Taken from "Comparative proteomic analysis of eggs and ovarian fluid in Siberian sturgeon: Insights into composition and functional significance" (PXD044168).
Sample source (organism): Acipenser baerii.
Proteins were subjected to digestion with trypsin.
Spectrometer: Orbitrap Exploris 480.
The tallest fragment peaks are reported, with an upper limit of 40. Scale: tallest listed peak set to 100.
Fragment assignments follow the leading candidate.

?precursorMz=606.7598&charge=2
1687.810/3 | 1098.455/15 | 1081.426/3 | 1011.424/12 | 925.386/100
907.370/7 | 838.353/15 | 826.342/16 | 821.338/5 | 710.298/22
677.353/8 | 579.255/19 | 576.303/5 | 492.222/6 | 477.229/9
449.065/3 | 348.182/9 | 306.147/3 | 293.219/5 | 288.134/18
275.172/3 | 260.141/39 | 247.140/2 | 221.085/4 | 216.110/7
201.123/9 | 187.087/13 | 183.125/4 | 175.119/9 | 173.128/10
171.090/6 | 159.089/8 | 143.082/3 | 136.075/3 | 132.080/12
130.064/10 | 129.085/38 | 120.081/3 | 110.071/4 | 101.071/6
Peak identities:
| m/z | ion |
|---|---|
| 175.12 | y1 +R |
| 492.22 | y4 +GME |
| 579.26 | y5 +S |
| 710.30 | y6 +M |
| 838.35 | y7 +Q |
| 925.39 | y8 +S |
| 288.13 | b2 +TW |
| 907.37 | y8-18 |
| 260.14 | a2 |
| 101.07 | immonium Q |
| 159.09 | immonium W |
Matches:
1) TWSQMSGMER: very strong
PTMs: none
Elemental formula: C49H77N15O17S2
Calculated mass: 1211.5063 Da
Precursor error: -1.1 ppm
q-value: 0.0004